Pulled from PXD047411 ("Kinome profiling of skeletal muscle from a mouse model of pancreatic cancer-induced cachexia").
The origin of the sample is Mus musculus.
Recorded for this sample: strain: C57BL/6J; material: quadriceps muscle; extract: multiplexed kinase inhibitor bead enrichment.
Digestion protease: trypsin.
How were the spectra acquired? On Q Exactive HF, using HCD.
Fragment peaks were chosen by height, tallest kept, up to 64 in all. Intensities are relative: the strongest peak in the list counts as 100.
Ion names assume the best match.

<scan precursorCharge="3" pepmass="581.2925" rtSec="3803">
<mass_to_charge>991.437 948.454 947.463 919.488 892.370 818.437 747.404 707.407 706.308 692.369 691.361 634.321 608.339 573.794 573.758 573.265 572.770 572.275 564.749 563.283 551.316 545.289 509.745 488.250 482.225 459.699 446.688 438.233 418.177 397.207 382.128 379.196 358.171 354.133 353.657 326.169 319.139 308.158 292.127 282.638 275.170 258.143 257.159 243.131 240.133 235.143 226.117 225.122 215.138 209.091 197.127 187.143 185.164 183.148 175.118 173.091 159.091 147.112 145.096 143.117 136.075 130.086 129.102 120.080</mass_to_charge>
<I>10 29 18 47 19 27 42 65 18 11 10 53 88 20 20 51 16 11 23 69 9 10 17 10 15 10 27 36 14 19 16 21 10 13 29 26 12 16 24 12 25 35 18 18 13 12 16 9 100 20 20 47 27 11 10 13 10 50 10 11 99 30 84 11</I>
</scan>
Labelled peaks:
  147.112 y1 +K
  275.170 y2 +Q
  438.233 y3 +Y
  551.316 y4 +L
  608.339 y5 +G
  707.407 y6 +V
  382.128 b3 +NKD[Cation:Al]
  706.308 b6 +PLN
  353.657 b6 2+
  418.177 b7 2+ +E
  129.102 y1-H2O
  130.086 y1-NH3
  257.159 y2-H2O
  258.143 y2-NH3
  226.117 b2-NH3
  459.699 b8-H2O 2+
  354.133 a3
  136.075 Imm-Y
Rank 1: NKDPLNETVVGLYQK and an aluminium ion in place of three protons (+23.958 Da), position not fixed by the fragments
Assignment confidence: 90%
Measured neutral mass: 1740.856 Da